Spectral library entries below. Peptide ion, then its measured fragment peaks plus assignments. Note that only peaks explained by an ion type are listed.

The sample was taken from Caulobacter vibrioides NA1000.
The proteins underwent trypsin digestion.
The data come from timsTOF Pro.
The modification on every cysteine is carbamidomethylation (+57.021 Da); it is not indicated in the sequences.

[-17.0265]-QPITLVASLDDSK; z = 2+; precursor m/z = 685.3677
<peaks>
349.170 [138] y3
387.186 [107] internal ASLD
395.228 [91] a4
405.213 [1000] b4-H2O
423.224 [337] b4
464.202 [57] y4
508.312 [61] a5
518.299 [555] b5-H2O
536.307 [142] b5
577.284 [239] y5
635.374 [158] b6
664.312 [526] y6
735.353 [867] y7
834.416 [783] y8
947.504 [82] y9
</peaks>
Confidence: 0.99

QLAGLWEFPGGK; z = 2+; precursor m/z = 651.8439
<peaks>
204.135 [53] y2
261.154 [76] y3
295.175 [39] b3-H2O
296.159 [479] b3-NH3
313.186 [72] b3
316.128 [87] internal WE
352.199 [122] b4-H2O
353.179 [403] b4-NH3
357.190 [73] internal GLW
358.209 [805] y4
370.210 [94] b4
465.283 [94] b5-H2O
466.264 [186] b5-NH3
495.757 [74] y9++
505.277 [422] y5
616.302 [89] y6-H2O
634.321 [601] y6
780.406 [159] b7-H2O
820.400 [1000] y7
927.472 [49] b8-H2O
933.484 [82] y8
990.503 [336] y9
1061.545 [186] y10
1062.541 [240] y10 iso1
</peaks>
Confidence: 0.99

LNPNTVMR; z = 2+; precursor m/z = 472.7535
<peaks>
228.136 [17] b2
289.133 [10] y2-NH3
295.141 [12] internal PNT-H2O
306.158 [64] y2
313.149 [11] internal PNT
350.182 [17] y6-H2O++
405.228 [59] y3
407.698 [10] y7-NH3++
412.217 [16] internal PNTV
464.239 [15] parent-NH3++
488.266 [17] y4-H2O
506.278 [125] y4
620.320 [237] y5
700.344 [156] y6-NH3
717.372 [1000] y6
813.391 [18] y7-H2O
831.418 [39] y7
</peaks>
Confidence: 0.99

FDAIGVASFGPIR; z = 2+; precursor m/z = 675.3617
<peaks>
263.099 [69] b2
334.138 [403] b3
368.234 [33] y3-NH3
414.743 [51] y8-H2O++
419.228 [156] a4
442.271 [98] y4
447.221 [73] b4
603.313 [47] b6
730.383 [34] y7-NH3
747.413 [895] y7
846.478 [448] y8
903.504 [1000] y9
1016.588 [79] y10
1087.630 [40] y11
</peaks>
Confidence: 0.99